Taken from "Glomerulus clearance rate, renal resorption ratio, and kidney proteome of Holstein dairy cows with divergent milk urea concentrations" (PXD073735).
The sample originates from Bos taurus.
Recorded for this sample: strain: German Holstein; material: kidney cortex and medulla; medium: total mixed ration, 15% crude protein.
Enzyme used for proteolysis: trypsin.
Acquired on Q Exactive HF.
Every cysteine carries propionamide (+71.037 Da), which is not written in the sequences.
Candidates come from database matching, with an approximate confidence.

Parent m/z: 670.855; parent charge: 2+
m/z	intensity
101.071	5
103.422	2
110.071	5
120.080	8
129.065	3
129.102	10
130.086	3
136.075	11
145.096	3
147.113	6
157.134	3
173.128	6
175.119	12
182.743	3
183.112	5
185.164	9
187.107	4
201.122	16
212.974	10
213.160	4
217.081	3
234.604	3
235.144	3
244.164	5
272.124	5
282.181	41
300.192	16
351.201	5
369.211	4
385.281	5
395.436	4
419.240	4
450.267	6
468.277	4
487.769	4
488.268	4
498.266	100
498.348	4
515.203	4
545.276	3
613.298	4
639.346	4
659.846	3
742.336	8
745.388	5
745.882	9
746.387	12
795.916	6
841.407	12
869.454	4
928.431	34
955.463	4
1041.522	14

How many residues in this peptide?
12 amino acid residues.

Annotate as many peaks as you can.
173.128 a2; 175.119 y1; 183.112 b2-H2O; 185.164 internal-VI-CO; 187.107 internal-SV; 201.122 b2; 213.160 internal-VI; 282.181 b3-H2O; 300.192 b3; 498.266 y4; 613.298 y5; 742.336 y6; 841.407 y7; 928.431 y8; 1041.522 y9

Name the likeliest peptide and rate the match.
LSVISVEDPPQ(deam)R
Certainty: good

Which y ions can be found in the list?
y1, y4, y5, y6, y7, y8 and y9.

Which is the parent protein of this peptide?
Electron transfer flavoprotein subunit beta (ETFB, Q2TBV3), residues 222 to 233; the same sequence is also encoded elsewhere (other genes: 1).

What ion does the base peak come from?
The ion at m/z 498.266 is y4, corresponding to the last 4 residues (PPQR), charge 1+.